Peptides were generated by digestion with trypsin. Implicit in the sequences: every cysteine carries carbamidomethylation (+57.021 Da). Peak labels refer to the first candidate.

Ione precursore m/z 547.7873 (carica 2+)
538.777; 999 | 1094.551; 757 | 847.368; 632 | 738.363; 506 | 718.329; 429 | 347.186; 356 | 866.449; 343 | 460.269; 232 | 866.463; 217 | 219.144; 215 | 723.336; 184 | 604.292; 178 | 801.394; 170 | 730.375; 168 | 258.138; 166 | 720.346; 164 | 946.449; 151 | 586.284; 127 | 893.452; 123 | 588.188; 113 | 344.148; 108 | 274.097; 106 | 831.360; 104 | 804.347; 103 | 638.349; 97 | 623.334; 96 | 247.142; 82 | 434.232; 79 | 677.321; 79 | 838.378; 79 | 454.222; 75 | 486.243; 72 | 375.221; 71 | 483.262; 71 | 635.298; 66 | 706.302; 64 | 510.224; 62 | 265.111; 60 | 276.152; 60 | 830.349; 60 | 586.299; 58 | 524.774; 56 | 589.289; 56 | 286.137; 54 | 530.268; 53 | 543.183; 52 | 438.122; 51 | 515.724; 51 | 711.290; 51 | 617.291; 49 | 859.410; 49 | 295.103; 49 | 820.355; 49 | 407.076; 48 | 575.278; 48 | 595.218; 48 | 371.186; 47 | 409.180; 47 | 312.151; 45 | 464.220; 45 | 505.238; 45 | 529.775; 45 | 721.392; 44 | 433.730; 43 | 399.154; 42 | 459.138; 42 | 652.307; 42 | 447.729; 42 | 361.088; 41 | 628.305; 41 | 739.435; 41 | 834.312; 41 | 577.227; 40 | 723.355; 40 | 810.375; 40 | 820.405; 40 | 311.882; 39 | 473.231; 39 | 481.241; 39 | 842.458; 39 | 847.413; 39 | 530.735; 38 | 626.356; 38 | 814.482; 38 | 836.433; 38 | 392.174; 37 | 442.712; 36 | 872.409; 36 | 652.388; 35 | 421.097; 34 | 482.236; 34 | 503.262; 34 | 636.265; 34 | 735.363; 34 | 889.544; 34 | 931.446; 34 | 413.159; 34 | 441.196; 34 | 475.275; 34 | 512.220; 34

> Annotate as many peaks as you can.
258.14 is y2-H2O, 276.15 is y2, 347.19 is y3, 392.17 is int(DYL), 433.73 is y7^2+, 454.22 is b4-H2O, 460.27 is y4, 483.26 is y8^2+, 538.78 is precursor-H2O^2+, 617.29 is b5-H2O, 623.33 is y5, 635.30 is b5, 720.35 is y6-H2O, 730.38 is b6-H2O, 738.36 is y6, 801.39 is b7-H2O, 866.46 is y7, 931.45 is b8-NH3

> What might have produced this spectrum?
EVKDYLAEK - confident

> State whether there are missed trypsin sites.
1 missed: after K3.

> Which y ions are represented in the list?
y2, y3, y4, y5, y6, y7 and y8.